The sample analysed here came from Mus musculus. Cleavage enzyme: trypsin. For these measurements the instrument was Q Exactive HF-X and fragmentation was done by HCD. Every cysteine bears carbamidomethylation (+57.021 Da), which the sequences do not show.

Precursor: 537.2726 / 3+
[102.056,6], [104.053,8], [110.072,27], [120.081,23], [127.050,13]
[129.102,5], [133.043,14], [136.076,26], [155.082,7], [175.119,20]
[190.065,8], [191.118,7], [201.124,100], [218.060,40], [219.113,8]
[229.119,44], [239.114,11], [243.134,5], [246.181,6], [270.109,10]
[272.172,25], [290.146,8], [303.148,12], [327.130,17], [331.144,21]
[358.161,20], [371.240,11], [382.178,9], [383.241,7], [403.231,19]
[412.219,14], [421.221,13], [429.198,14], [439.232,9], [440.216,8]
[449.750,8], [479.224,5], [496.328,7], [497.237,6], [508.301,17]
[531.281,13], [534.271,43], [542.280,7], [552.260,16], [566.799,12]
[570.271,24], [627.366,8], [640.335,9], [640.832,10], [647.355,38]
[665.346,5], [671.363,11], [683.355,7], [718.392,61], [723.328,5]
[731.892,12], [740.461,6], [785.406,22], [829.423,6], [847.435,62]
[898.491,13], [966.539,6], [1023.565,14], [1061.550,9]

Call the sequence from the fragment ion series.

The neutral mass of the precursor (m/z 537.2726, 3+) is 1608.796 Da.

Starting from water plus a proton (19.018), the y series reads from the C-terminus:
y1 175.119: +156.101 = R
y2 272.172: +97.053 = P
y3 371.240: +99.068 = V
y4 508.301: +137.061 = H
y5 671.363: +163.062 = Y
y6 785.406: +114.043 = N
y7 898.491: +113.085 = L/I
y8 1061.550: +163.059 = Y
The gap from the last y ion to the whole peptide (MH+) is 548.25, which corresponds to a gap that this step does not resolve

b ladder as read from the N-terminus, with a proton (1.007) as the base:
b2 218.060: +217.053 = possibly C(+57.02) + G (order not shown)
b3 331.144: +113.084 = L/I

b 331.144 plus y 1061.550 differs from the neutral mass plus two protons by 218.12 = possibly A + F (order not shown)

Together the steps give <217.053>L<218.12>YLNYHVPR, with each open stretch written as its mass. Mass does not tell L from I, so L stands for either.

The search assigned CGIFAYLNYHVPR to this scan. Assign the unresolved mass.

Gap 217.053 -> C(+57.02)G (217.052)
Gap 218.12 -> FA (218.106)
The whole peptide comes to 1608.787 Da, against 1608.796 measured.

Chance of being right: 99%
Ions assigned: [(110.072, "immonium H"), (120.081, "immonium F"), (133.043, "a1"), (136.076, "immonium Y"), (175.119, "y1"), (190.065, "a2"), (218.060, "b2"), (272.172, "y2"), (303.148, "a3"), (331.144, "b3"), (371.240, "y3"), (382.178, "internal-FAY"), (449.750, "y7^2"), (508.301, "y4"), (531.281, "y8^2"), (566.799, "y9^2"), (640.335, "y10^2"), (640.832, "y10^2 M+1"), (671.363, "y5"), (785.406, "y6"), (898.491, "y7"), (1061.550, "y8")]
Probable second peptide in the scan: HTVTMIPGDGIGPELMLHVK (4+, m/z 537.04): b2 239.114, y2 246.181, y3 383.241, b4 439.232, y4 496.328, b5 570.271, y5 627.366, b6 683.355, y8 966.539, y9 1023.565